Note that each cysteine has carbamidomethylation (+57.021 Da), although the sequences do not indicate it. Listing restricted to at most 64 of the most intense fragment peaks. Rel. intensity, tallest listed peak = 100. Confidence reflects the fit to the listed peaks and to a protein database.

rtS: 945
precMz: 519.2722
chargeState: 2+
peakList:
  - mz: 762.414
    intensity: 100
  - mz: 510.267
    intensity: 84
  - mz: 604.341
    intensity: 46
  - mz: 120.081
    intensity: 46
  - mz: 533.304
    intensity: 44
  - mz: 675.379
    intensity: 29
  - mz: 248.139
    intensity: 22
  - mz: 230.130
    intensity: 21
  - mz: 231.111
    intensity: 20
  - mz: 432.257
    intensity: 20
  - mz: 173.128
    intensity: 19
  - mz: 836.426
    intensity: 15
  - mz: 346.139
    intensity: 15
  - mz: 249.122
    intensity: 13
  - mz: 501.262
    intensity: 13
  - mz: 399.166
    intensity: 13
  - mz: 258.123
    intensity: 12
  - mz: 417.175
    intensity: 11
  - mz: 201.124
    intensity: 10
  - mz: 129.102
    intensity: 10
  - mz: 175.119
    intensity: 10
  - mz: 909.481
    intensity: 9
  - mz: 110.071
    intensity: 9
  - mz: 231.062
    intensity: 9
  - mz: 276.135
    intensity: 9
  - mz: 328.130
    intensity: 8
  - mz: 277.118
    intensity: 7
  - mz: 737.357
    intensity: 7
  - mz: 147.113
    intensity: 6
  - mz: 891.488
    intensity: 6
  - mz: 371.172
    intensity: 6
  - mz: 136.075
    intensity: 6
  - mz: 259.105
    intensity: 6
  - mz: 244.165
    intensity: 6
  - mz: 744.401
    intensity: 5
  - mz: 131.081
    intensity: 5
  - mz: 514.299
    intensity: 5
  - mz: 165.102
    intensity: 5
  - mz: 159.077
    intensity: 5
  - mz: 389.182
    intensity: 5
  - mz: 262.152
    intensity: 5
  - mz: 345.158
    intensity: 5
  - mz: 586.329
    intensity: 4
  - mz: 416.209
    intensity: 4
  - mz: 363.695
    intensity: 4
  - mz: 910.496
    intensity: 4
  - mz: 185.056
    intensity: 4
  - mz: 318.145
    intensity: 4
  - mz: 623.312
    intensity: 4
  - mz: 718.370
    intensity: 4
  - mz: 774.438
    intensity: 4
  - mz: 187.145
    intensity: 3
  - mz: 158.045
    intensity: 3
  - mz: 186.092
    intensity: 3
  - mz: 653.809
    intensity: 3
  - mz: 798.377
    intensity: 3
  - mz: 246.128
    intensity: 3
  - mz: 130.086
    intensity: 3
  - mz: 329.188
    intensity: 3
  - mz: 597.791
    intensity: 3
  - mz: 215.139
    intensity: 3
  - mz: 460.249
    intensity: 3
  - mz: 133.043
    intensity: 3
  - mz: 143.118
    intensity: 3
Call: QFSAATGLSR [99%]
Precursor error: -0.3 ppm; Cleavages seen: 8 of 9; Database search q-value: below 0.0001; Precursor neutral mass: 1036.530 Da; Residues whose order the peaks leave open: G7-L8
Explained peaks: imm F 120.08, int(SA-CO) 131.08, int(SA) 159.08, int(LS-CO) 173.13, y(1) 175.12, int(LS) 201.12, a(2) 248.14, b(2)-H2O 258.12, b(2)-NH3 259.11, y(2) 262.15, b(2) 276.14, y(7)-H2O²⁺ 329.19, b(3)-H2O 345.16, b(3)-NH3 346.14, b(4)-NH3 417.18, y(4) 432.26, precursor-H2O²⁺ 510.27, y(5) 533.30, y(6)-H2O 586.33, y(6) 604.34, y(7) 675.38, y(8)-H2O 744.40, y(8) 762.41, y(9) 909.48

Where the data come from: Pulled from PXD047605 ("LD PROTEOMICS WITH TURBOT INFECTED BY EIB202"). In terms of species, the sample is from Scophthalmus maximus. Sample details: material: liver lipid droplets; time: 48 hours post-injection; treatment: PBS injection (control). The protease used was trypsin. Data were collected with HCD fragmentation on Q Exactive HF.